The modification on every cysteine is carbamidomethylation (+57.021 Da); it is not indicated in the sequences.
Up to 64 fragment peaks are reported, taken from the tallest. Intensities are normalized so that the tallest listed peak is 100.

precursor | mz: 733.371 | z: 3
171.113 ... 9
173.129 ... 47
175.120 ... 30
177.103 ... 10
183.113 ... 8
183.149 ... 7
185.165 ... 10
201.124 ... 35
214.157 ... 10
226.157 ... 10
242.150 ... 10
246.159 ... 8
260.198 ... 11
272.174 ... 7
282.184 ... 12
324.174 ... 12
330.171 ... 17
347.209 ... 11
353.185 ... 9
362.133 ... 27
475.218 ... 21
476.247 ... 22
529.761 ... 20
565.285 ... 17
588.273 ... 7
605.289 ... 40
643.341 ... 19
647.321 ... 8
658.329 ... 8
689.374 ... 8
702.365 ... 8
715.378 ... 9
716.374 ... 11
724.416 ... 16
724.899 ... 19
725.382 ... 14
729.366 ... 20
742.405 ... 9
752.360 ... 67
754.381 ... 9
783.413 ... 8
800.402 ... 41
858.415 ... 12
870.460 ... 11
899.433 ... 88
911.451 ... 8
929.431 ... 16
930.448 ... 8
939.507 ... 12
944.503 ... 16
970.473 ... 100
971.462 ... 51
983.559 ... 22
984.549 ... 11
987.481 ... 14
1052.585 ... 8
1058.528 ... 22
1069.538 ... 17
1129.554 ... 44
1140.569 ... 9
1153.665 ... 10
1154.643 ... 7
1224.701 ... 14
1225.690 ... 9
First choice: TVQ[Deamidated]PKPDYGAAVAFFEETAR
Assignment confidence: 0.98
PTMs: deamidation on Q3
Calculated mass: 2197.0691 Da
Explained intensity: 55%
Backbone bonds with an ion: 14 of 19
Taxon: Homo sapiens
Order not fixed by the main ion series: T1-V2, P4-Y8
Fragment matches: 175.12 y1 | 246.16 y2 | 347.21 y3 | 476.25 y4 | 605.29 y5 | 752.36 y6 | 899.43 y7 | 970.47 y8 | 1069.54 y9 | 1140.57 y10 | 201.12 b2 | 330.17 b3 | 930.45 b8 | 987.48 b9 | 1058.53 b10 | 529.76 b10++ | 1129.55 b11 | 565.29 b11++ | 588.27 y5-NH3 | 183.11 b2-H2O | 173.13 a2 | 171.11 internal AV | 226.16 internal PK | 242.15 internal AAV

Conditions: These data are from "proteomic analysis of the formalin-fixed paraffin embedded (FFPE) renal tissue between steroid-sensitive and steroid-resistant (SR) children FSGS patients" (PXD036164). Sample organism: Homo sapiens. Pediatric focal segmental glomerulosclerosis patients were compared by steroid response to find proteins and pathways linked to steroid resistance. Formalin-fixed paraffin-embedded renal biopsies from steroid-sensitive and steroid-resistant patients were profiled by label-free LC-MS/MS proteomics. Conditions of this sample: material: kidney biopsy, formalin-fixed paraffin-embedded; clinical group: focal segmental glomerulosclerosis (children). Protease for the digest: trypsin. Fragmentation: HCD; instrument: Q Exactive HF.